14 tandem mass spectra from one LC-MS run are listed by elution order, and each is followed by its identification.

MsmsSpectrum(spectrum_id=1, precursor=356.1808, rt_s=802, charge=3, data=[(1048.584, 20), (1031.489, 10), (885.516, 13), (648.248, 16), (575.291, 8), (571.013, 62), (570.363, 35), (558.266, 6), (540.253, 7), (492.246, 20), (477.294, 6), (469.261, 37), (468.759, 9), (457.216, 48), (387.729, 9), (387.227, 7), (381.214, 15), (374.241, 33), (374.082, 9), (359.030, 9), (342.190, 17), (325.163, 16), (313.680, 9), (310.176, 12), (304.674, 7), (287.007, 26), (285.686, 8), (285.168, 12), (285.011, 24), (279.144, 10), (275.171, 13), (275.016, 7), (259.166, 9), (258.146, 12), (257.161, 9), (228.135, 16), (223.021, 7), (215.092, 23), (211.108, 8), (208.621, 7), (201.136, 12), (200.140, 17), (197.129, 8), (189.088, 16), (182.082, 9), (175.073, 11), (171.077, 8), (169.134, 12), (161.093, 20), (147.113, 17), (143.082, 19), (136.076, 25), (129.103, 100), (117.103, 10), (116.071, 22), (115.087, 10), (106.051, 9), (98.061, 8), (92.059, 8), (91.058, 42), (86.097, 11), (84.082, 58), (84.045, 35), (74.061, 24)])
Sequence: RQGDTQAKY (prob. 99%)
Chemical formula: C44H71N15O16; Backbone bonds with an ion: 7 of 8; Protein: Hepatocyte growth factor-regulated tyrosine kinase substrate (HGS, O14964); Neutral mass: 1065.521 Da; Residues the ladder does not order: R1-Q2
Explained peaks:
m/z 84.082: immonium K-NH3
m/z 457.216: b4
m/z 84.045: immonium Q-NH3
m/z 136.076: immonium Y
m/z 74.061: immonium T
m/z 492.246: y4-NH3
m/z 342.190: b3
m/z 325.163: b3-NH3
m/z 381.214: y3
m/z 285.168: b2
m/z 310.176: y2
m/z 182.082: y1
m/z 540.253: b5-H2O
m/z 558.266: b5

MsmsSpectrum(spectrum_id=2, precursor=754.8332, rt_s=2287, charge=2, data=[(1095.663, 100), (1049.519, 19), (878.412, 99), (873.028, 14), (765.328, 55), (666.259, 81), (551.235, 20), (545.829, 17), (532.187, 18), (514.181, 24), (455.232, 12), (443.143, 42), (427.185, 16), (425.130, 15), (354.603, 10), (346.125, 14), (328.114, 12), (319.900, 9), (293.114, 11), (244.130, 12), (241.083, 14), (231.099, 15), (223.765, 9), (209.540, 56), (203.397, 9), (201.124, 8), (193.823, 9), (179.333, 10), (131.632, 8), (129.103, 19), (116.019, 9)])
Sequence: EESDAVLVDKSDSD (prob. 90%)
Chemical formula: C60H97N15O30; Backbone bonds with an ion: 6 of 13; Protein: Caveolae-associated protein 1 (CAVIN1, Q6NZI2); Neutral mass: 1507.652 Da; Residues the ladder does not order: E1-S3, D4-A5, K10-D14
Explained peaks:
m/z 878.412: y8
m/z 666.259: y6
m/z 765.328: y7
m/z 443.143: b4-H2O
m/z 514.181: b5-H2O
m/z 551.235: y5
m/z 532.187: b5
m/z 231.099: a2
m/z 241.083: b2-H2O
m/z 346.125: b3
m/z 244.130: internal DK
m/z 328.114: b3-H2O

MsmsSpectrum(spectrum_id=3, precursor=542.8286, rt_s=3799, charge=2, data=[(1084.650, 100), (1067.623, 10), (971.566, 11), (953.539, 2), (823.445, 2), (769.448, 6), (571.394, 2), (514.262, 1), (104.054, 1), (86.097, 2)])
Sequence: RVEEVRALL (prob. 90%)
Chemical formula: C47H85N15O14; Backbone bonds with an ion: 2 of 8; Protein: Cyclin-dependent kinase inhibitor 2A (CDKN2A, P42771); Neutral mass: 1083.643 Da; Residues the ladder does not order: R1-E4, V5-L8
Explained peaks:
m/z 1084.650: precursor
m/z 86.097: immonium L/I
m/z 823.445: b7-NH3
m/z 571.394: y5
m/z 953.539: b8
m/z 514.262: b4

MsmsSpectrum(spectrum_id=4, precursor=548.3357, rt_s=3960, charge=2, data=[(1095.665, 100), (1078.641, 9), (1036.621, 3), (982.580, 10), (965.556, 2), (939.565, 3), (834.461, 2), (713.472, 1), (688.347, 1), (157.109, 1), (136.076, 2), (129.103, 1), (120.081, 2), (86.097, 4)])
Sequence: RPEQRLALL (prob. 90%)
Chemical formula: C48H86N16O13; Backbone bonds with an ion: 2 of 8; Protein: Structural maintenance of chromosomes protein 3 (SMC3, Q9UQE7); Neutral mass: 1094.657 Da; Residues the ladder does not order: P2-E3, Q4-L9
Explained peaks:
m/z 1095.665: precursor
m/z 86.097: immonium L/I
m/z 939.565: y8
m/z 834.461: b7-NH3
m/z 713.472: y6

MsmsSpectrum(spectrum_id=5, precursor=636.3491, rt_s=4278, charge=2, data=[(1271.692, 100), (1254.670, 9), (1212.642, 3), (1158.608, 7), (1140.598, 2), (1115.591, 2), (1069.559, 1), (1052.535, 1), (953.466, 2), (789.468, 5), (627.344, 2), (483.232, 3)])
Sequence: RPNDSRMLVAL (prob. 90%)
Chemical formula: C53H94N18O16S; Backbone bonds with an ion: 4 of 10; Protein: Cell division cycle protein 23 homolog (CDC23, Q9UJX2); Neutral mass: 1270.684 Da; Residues the ladder does not order: P2-D4, S5-V9
Explained peaks:
m/z 1271.692: precursor
m/z 789.468: y7
m/z 483.232: b4
m/z 1115.591: y10
m/z 1140.598: b10
m/z 953.466: b8-NH3
m/z 627.344: precursor-H2O++
m/z 1052.535: b9-NH3
m/z 1069.559: b9

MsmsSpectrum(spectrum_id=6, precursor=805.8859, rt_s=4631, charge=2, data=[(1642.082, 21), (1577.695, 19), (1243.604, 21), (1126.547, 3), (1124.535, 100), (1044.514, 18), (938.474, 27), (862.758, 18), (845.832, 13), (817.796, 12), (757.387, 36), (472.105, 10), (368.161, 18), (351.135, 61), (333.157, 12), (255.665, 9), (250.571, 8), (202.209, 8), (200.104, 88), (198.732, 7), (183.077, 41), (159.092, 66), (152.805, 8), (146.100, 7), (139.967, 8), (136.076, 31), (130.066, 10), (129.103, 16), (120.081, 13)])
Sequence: AQMGVGEGKSIGQWY (prob. 90%)
Chemical formula: C71H107N19O22S; Backbone bonds with an ion: 4 of 14; Protein: Cysteine protease ATG4B (ATG4B, Q9Y4P1); Neutral mass: 1609.757 Da; Residues the ladder does not order: A1-Q2, M3-V5, G6-E7, G8-Q13, W14-Y15
Explained peaks:
m/z 1124.535: y10
m/z 200.104: b2
m/z 159.092: immonium W
m/z 183.077: b2-NH3
m/z 136.076: immonium Y
m/z 938.474: y8
m/z 1243.604: b13
m/z 368.161: y2

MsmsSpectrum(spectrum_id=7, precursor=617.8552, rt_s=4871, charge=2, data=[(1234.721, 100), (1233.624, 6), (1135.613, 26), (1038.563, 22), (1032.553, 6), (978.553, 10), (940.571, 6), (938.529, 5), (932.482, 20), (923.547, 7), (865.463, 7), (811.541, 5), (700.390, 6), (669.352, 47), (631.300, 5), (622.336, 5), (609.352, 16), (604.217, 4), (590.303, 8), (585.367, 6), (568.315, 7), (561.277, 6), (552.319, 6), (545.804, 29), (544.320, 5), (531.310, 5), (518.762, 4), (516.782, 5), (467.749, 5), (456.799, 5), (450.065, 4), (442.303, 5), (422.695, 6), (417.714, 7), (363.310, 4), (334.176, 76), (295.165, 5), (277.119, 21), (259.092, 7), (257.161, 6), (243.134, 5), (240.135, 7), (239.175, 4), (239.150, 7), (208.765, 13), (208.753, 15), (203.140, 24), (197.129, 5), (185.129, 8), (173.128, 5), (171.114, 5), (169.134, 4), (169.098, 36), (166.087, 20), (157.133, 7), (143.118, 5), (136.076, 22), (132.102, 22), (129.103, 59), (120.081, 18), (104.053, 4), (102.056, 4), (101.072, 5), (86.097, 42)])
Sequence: KQISKILEEF (prob. 99%)
Chemical formula: C57H95N13O17; Backbone bonds with an ion: 6 of 9; Protein: Pyridine nucleotide-disulfide oxidoreductase domain-containing protein 1 (PYROXD1, Q8WU10); Neutral mass: 1233.696 Da; Residues the ladder does not order: K1-Q2, S4-K5
Explained peaks:
m/z 86.097: immonium L/I
m/z 277.119: y2-H2O
m/z 166.087: y1
m/z 120.081: immonium F
m/z 978.553: y8
m/z 923.547: b8-NH3
m/z 239.150: b2-H2O
m/z 865.463: y7
m/z 240.135: b2-NH3
m/z 940.571: b8
m/z 257.161: b2
m/z 585.367: b5
m/z 101.072: immonium Q
m/z 442.303: internal ISKI
m/z 811.541: b7
m/z 102.056: immonium E

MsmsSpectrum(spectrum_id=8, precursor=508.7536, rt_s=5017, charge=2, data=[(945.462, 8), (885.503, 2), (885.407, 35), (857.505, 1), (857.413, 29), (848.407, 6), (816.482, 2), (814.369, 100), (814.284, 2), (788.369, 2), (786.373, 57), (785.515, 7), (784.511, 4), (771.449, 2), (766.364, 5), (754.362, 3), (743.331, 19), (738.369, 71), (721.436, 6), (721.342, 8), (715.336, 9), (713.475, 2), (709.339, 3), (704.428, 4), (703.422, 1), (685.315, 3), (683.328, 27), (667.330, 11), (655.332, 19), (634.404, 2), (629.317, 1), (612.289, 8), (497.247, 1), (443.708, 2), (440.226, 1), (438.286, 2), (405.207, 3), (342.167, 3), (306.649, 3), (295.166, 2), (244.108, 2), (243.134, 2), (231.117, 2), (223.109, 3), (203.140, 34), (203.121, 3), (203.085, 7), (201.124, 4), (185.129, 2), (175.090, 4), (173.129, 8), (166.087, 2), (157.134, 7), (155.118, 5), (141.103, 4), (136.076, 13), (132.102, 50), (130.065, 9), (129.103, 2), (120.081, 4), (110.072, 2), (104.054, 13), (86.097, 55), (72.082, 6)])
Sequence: APDRGWMAL (prob. 99%)
Chemical formula: C45H69N13O12S; Backbone bonds with an ion: 7 of 8; Protein: GPI-anchor transamidase component GPAA1 (GPAA1, O43292); Neutral mass: 1015.493 Da; Residues the ladder does not order: D3-R4
Explained peaks:
m/z 814.369: b7
m/z 786.373: a7
m/z 86.097: immonium L/I
m/z 132.102: y1
m/z 885.407: b8
m/z 203.140: y2
m/z 857.413: a8
m/z 683.328: b6
m/z 743.331: internal PDRGWM
m/z 655.332: a6
m/z 104.054: immonium M
m/z 945.462: y8
m/z 612.289: internal PDRGW
m/z 203.085: internal MA
m/z 848.407: y7
m/z 175.090: internal MA-CO
m/z 141.103: a2
m/z 342.167: b6++
m/z 185.129: y2-H2O
m/z 244.108: internal GW
m/z 440.226: b4
m/z 497.247: b5

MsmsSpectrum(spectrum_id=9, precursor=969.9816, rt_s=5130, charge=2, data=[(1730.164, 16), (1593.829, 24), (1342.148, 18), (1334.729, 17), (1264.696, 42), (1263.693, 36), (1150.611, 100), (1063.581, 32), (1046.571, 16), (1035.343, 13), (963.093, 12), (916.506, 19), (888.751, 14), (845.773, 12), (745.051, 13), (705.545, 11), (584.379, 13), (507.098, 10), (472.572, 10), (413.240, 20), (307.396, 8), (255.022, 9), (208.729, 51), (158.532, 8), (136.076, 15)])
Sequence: GGTMGSNALSFSSSAGPGLLK (prob. 90%)
Chemical formula: C82H135N23O29S; Backbone bonds with an ion: 6 of 20; Protein: Keratin, type II cytoskeletal 7 (KRT7, P08729); Neutral mass: 1937.949 Da; Residues the ladder does not order: G1-N7, S12-A15, G16-K21
Explained peaks:
m/z 1150.611: y12
m/z 1264.696: y13 iso1
m/z 1263.693: y13
m/z 1063.581: y11
m/z 916.506: y10
m/z 1334.729: y14
m/z 584.379: y6

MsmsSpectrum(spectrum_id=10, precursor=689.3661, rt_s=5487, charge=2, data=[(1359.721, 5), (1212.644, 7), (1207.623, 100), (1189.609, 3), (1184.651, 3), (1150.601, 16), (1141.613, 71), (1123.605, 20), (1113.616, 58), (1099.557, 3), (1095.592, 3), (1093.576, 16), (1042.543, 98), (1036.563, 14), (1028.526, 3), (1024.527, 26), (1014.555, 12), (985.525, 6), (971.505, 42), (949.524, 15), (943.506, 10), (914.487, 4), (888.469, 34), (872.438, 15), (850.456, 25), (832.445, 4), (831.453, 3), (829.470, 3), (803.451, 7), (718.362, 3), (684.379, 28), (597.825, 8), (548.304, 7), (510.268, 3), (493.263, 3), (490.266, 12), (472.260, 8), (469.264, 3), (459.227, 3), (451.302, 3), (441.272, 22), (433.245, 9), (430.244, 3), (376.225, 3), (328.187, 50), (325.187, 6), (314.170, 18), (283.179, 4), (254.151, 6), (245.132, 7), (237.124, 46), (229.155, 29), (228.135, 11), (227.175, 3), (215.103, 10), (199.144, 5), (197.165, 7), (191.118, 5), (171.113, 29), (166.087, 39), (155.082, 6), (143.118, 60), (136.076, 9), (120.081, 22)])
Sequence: GLGGGSVRFGPGVAF (prob. 99%)
Chemical formula: C63H96N18O17; Backbone bonds with an ion: 13 of 14; Protein: Keratin, type I cytoskeletal 19 (KRT19, P08727); Neutral mass: 1376.718 Da; Residues the ladder does not order: G1-L2
Explained peaks:
m/z 1207.623: y13
m/z 1042.543: b12
m/z 1141.613: b13
m/z 143.118: a2
m/z 1113.616: a13
m/z 237.124: y2
m/z 166.087: y1
m/z 888.469: b10
m/z 171.113: b2
m/z 684.379: b8
m/z 1024.527: b12-H2O
m/z 850.456: y8
m/z 120.081: immonium F
m/z 1123.605: b13-H2O
m/z 1093.576: y11
m/z 1150.601: y12
m/z 949.524: y9
m/z 1036.563: y10
m/z 1014.555: a12
m/z 490.266: y5
m/z 228.135: b3
m/z 597.825: b14-H2O++
m/z 1212.644: b14
m/z 803.451: a9
m/z 254.151: internal PGV
m/z 155.082: internal GP
m/z 325.187: internal PGVA
m/z 985.525: b11
m/z 831.453: b9
m/z 1184.651: a14
m/z 493.263: b11++
m/z 510.268: b7-H2O
m/z 1189.609: y13-H2O

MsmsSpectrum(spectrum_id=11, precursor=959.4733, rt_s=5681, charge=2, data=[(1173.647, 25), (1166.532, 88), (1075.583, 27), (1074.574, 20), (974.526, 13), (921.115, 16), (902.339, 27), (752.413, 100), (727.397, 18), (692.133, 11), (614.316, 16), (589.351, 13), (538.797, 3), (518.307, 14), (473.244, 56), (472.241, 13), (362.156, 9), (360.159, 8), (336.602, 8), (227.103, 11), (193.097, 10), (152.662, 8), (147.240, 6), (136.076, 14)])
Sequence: PGLLHAYPPQVYGYDDL (prob. 90%)
Chemical formula: C91H128N20O26; Backbone bonds with an ion: 6 of 16; Protein: Ubiquitin-associated protein 2-like (UBAP2L, Q14157); Neutral mass: 1916.932 Da; Residues the ladder does not order: P1-H5, P8-Q10, Y12-Y14, D15-L17
Explained peaks:
m/z 752.413: b7
m/z 1166.532: y10
m/z 1075.583: b10 iso1
m/z 1173.647: b11
m/z 1074.574: b10
m/z 136.076: immonium Y
m/z 518.307: b5
m/z 589.351: b6
m/z 362.156: y3

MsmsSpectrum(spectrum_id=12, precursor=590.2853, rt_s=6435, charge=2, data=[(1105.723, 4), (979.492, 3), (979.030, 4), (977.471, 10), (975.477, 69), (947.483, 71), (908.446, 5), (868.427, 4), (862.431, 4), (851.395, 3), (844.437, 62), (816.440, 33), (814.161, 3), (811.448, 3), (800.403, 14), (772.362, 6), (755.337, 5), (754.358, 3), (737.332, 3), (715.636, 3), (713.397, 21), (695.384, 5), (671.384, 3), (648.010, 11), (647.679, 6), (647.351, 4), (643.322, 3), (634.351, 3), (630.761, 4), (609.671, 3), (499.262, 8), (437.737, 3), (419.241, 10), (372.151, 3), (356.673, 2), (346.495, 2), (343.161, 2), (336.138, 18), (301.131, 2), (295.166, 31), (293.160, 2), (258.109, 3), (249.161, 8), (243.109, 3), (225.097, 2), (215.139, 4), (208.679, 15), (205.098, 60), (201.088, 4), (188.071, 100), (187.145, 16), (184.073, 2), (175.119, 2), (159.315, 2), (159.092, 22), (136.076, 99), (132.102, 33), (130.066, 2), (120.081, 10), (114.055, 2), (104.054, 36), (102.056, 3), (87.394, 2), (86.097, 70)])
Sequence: [+42.0106]-ASAARLTMMW (prob. 99%)
Chemical formula: C51H82N14O14S2; Backbone bonds with an ion: 8 of 9; Protein: E3 ubiquitin-protein ligase TRIM21 (TRIM21, P19474); Neutral mass: 1178.556 Da; Residues the ladder does not order: L6-T7
Explained peaks:
m/z 947.483: a9
m/z 86.097: immonium L/I
m/z 975.477: b9
m/z 844.437: b8
m/z 205.098: y1
m/z 104.054: immonium M
m/z 816.440: a8
m/z 159.092: immonium W
m/z 713.397: b7
m/z 336.138: y2
m/z 187.145: internal LT-CO
m/z 499.262: b5
m/z 908.446: y7
m/z 695.384: b7-H2O
m/z 215.139: internal LT
m/z 201.088: b2
m/z 979.492: y8
m/z 343.161: b4
m/z 114.055: b1

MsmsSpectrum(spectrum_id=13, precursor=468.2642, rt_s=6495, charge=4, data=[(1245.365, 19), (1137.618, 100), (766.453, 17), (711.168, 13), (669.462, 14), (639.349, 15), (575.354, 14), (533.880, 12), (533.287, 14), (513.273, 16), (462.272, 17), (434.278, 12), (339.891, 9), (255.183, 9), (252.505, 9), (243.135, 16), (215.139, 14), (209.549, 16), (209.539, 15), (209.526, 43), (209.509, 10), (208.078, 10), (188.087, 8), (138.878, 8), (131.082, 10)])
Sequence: KVSFLSALEEYTKKLN (prob. 90%)
Chemical formula: C86H140N20O26; Backbone bonds with an ion: 4 of 15; Protein: Apolipoprotein A-I (APOA1, P02647); Neutral mass: 1869.028 Da; Residues the ladder does not order: K1-F4, S6-A7, L8-E10, Y11-N16
Explained peaks:
m/z 1137.618: y9
m/z 462.272: b4
m/z 766.453: y6
m/z 639.349: y11-H2O++
m/z 575.354: b5
m/z 434.278: a4

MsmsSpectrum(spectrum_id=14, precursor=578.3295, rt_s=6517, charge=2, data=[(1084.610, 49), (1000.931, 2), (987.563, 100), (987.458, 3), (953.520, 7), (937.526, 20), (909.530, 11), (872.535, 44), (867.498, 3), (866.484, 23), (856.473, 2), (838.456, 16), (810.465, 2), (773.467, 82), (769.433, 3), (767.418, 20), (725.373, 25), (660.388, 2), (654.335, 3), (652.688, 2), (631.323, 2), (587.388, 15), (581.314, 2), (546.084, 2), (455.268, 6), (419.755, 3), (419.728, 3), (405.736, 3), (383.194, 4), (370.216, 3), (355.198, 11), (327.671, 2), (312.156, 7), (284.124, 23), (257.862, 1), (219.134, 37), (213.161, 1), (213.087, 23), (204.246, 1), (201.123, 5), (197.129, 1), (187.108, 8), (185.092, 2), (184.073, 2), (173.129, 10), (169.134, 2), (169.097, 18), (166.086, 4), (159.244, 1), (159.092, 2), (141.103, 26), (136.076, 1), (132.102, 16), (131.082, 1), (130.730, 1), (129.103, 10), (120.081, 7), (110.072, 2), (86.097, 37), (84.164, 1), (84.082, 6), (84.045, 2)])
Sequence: APDVWRIVSL (prob. 99%)
Chemical formula: C54H86N14O14; Backbone bonds with an ion: 9 of 9; Protein: Oncostatin-M-specific receptor subunit beta (OSMR, Q99650); Neutral mass: 1154.644 Da; Residues the ladder does not order: none
Explained peaks:
m/z 987.563: y8
m/z 773.467: y6
m/z 1084.610: y9
m/z 872.535: y7
m/z 86.097: immonium L/I
m/z 219.134: y2
m/z 141.103: a2
m/z 725.373: b6
m/z 284.124: b3
m/z 213.087: internal PD
m/z 767.418: internal PDVWRI
m/z 937.526: b8
m/z 169.097: b2
m/z 838.456: b7
m/z 132.102: y1
m/z 587.388: y5
m/z 909.530: a8
m/z 355.198: a4
m/z 187.108: internal VS
m/z 312.156: internal PDV
m/z 201.123: y2-H2O
m/z 383.194: b4
m/z 654.335: internal PDVWR
m/z 419.728: b7++
m/z 810.465: a7
m/z 185.092: internal PD-CO
m/z 159.092: immonium W
m/z 213.161: internal IV

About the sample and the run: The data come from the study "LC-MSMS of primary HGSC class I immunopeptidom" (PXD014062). The sample was taken from Homo sapiens. Sample details: material: ovarian tumor tissue; clinical group: high-grade serous ovarian carcinoma; extract: MHC class I immunoprecipitated peptides (W6/32). Peptides analyzed as is, no protease digest. Instrument of acquisition: Q Exactive HF.